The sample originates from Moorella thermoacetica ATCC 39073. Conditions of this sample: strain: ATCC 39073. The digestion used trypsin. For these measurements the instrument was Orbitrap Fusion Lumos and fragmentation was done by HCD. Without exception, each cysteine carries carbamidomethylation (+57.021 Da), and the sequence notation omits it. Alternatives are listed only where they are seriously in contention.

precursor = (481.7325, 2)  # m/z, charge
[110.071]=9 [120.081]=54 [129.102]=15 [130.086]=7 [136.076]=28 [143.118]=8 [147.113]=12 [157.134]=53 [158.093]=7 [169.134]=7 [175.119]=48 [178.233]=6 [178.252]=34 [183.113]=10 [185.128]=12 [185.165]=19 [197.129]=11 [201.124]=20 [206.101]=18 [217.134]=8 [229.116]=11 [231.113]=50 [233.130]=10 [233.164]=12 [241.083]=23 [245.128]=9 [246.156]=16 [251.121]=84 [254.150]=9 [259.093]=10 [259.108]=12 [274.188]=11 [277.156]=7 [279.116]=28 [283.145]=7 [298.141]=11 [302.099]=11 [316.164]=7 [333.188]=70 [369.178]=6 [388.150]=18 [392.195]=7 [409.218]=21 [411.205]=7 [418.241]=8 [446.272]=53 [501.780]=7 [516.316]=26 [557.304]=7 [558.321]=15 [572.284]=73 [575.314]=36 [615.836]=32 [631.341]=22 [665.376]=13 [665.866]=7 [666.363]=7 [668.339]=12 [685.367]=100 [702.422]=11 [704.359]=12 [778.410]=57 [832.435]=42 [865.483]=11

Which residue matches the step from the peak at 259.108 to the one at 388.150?
The interval measures 129.042 and matches glutamate (E), residue mass 129.043.

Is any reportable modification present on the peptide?
Yes. On the peptide: cyclisation to pyroglutamate on the N-terminus.

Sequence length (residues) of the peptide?
The peptide is 8 residues long.

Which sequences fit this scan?
[-17.0265]-QFEELSAR (secure)

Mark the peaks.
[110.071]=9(unknown) [120.081]=54(F immonium) [129.102]=15(unknown) [130.086]=7(unknown) [136.076]=28(unknown) [143.118]=8(unknown) [147.113]=12(unknown) [157.134]=53(unknown) [158.093]=7(y1-NH3) [169.134]=7(unknown) [175.119]=48(y1) [178.233]=6(unknown) [178.252]=34(unknown) [183.113]=10(unknown) [185.128]=12(unknown) [185.165]=19(unknown) [197.129]=11(unknown) [201.124]=20(unknown) [206.101]=18(unknown) [217.134]=8(unknown) [229.116]=11(unknown) [231.113]=50(a2) [233.130]=10(unknown) [233.164]=12(unknown) [241.083]=23(unknown) [245.128]=9(unknown) [246.156]=16(y2) [251.121]=84(unknown) [254.150]=9(unknown) [259.093]=10(unknown) [259.108]=12(b2) [274.188]=11(unknown) [277.156]=7(unknown) [279.116]=28(unknown) [283.145]=7(unknown) [298.141]=11(unknown) [302.099]=11(unknown) [316.164]=7(y3-NH3) [333.188]=70(y3) [369.178]=6(unknown) [388.150]=18(b3) [392.195]=7(unknown) [409.218]=21(unknown) [411.205]=7(unknown) [418.241]=8(unknown) [446.272]=53(y4) [501.780]=7(unknown) [516.316]=26(unknown) [557.304]=7(y5-H2O) [558.321]=15(unknown) [572.284]=73(unknown) [575.314]=36(y5) [615.836]=32(unknown) [631.341]=22(unknown) [665.376]=13(unknown) [665.866]=7(unknown) [666.363]=7(unknown) [668.339]=12(unknown) [685.367]=100(unknown) [702.422]=11(unknown) [704.359]=12(y6) [778.410]=57(unknown) [832.435]=42(unknown) [865.483]=11(unknown)
Likely also present: MFIYFSR, 2+, precursor 482.24. Ions: 279.116: b2, 409.218: y3, 572.284: y4, 685.367: y5, 832.435: y6